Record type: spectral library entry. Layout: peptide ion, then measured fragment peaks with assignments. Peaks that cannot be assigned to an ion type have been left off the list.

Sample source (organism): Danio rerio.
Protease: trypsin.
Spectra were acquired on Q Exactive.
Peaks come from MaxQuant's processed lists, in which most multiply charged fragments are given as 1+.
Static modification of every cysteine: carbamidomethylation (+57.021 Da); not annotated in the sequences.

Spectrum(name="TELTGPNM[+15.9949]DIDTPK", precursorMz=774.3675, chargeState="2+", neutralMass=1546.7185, masses=np.array([102.055, 127.086, 129.102, 130.086, 147.113, 155.081, 187.144, 203.102, 215.140, 231.097, 243.132, 244.165, 326.168, 344.180, 345.216, 520.251, 543.746, 552.251, 602.779, 765.363, 835.397, 1046.480, 1103.491, 1204.530]), heights=np.array([142, 120, 563, 220, 520, 113, 142, 460, 342, 999, 135, 281, 60, 245, 121, 61, 58, 213, 278, 157, 75, 522, 386, 115]), assignment=["imm. E", "internal GP-CO", "y1-H2O", "y1-NH3", "y1", "internal GP", "internal LT-CO", "a2", "internal LT", "b2", "internal EL", "y2", "b3-H2O", "b3", "y3", "y10-CH4SO 2+", "y10-NH3 2+", "y10 2+", "y11 2+", "prec-H2O 2+", "y7", "y9", "y10", "y11"])
How sure: 99%

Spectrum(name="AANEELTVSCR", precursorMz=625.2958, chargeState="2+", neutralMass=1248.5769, masses=np.array([102.056, 115.087, 143.082, 175.119, 257.123, 315.129, 358.172, 373.134, 386.167, 422.181, 521.248, 622.297, 735.380, 864.421, 993.461, 1107.509]), heights=np.array([99, 248, 275, 292, 157, 86, 67, 172, 108, 553, 398, 930, 999, 698, 214, 75]), assignment=["imm. E", "a2", "b2", "y1", "b3", "internal ANE", "a4", "internal NEE", "b4", "y3", "y4", "y5", "y6", "y7", "y8", "y9"])
How sure: 99%

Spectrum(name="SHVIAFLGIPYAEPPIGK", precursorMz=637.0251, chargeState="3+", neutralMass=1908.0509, masses=np.array([110.072, 120.081, 129.102, 136.076, 147.113, 183.149, 186.124, 204.134, 211.144, 225.098, 233.128, 261.124, 308.196, 324.166, 332.160, 414.270, 437.250, 461.199, 508.288, 511.323, 558.255, 622.349, 627.360, 640.360, 655.356, 711.397, 797.464, 825.458, 874.462, 938.540, 971.517]), heights=np.array([43, 223, 64, 229, 57, 46, 39, 79, 41, 166, 338, 154, 48, 211, 57, 39, 76, 64, 194, 999, 52, 42, 26, 34, 273, 312, 42, 608, 201, 70, 957]), assignment=["imm. H", "imm. F", "y1-H2O", "imm. Y", "y1", "internal IP-CO", "y2-H2O", "y2", "internal IP", "b2", "internal PY-CO", "internal PY", "internal PPI", "b3", "internal PYA", "y4", "b4", "internal PYAE", "b5", "y5", "internal PYAEP", "y6-H2O", "a6", "y6", "b6", "y7", "a8", "b8", "y8", "b9", "y9"])
How sure: 99%

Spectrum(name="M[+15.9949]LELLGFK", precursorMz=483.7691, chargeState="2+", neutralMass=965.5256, masses=np.array([120.081, 129.102, 130.086, 147.113, 197.128, 233.132, 261.129, 294.180, 326.170, 351.203, 390.169, 464.286, 577.370, 688.409, 706.405, 819.495]), heights=np.array([999, 154, 99, 179, 40, 151, 98, 42, 25, 151, 16, 54, 91, 16, 172, 50]), assignment=["imm. F", "y1-H2O", "y1-NH3", "y1", "b2-CH4SO", "a2", "b2", "y2", "b3-CH4SO", "y3", "b3", "y4", "y5", "y6-H2O", "y6", "y7"])
How sure: 99%

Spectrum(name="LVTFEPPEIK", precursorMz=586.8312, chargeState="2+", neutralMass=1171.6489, masses=np.array([102.055, 120.081, 129.102, 130.086, 147.112, 185.165, 213.160, 260.196, 314.209, 324.154, 378.165, 486.290, 565.333, 583.344, 694.369, 712.380, 859.450, 960.501]), heights=np.array([80, 300, 135, 53, 142, 938, 479, 73, 80, 72, 62, 88, 70, 999, 111, 90, 69, 450]), assignment=["imm. E", "imm. F", "y1-H2O", "y1-NH3", "y1", "a2", "b2", "y2", "b3", "internal EPP", "internal TFE", "y4", "y5-H2O", "y5", "y6-H2O", "y6", "y7", "y8"])
How sure: 99%

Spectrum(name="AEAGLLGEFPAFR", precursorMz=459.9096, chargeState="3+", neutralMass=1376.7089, masses=np.array([102.055, 120.081, 141.102, 143.118, 158.092, 159.076, 169.097, 171.113, 173.092, 175.119, 187.071, 199.181, 201.087, 227.175, 242.149, 245.129, 245.642, 258.108, 272.123, 300.154, 305.161, 316.165, 322.188, 329.145, 371.192, 393.224, 414.235, 442.227, 473.250, 490.277, 555.313, 612.330, 637.343, 766.384, 823.408, 936.487]), heights=np.array([148, 999, 38, 19, 15, 20, 58, 39, 160, 140, 73, 18, 123, 15, 104, 14, 309, 31, 33, 36, 58, 20, 57, 44, 49, 193, 52, 65, 82, 950, 19, 19, 232, 51, 151, 44]), assignment=["imm. E", "imm. F", "internal PA-CO", "internal GL-CO", "y1-NH3", "internal GE-CO", "internal PA", "internal GL", "a2", "y1", "internal GE", "internal LL-CO", "b2", "internal LL", "internal AGL", "internal FP", "y4 2+", "internal EAG", "b3", "internal LGE", "y2-NH3", "internal FPA", "y2", "b4", "internal EAGL", "y3", "a5", "b5", "y4-NH3", "y4", "b6", "b7", "y5", "y6", "y7", "y8"])
How sure: 99%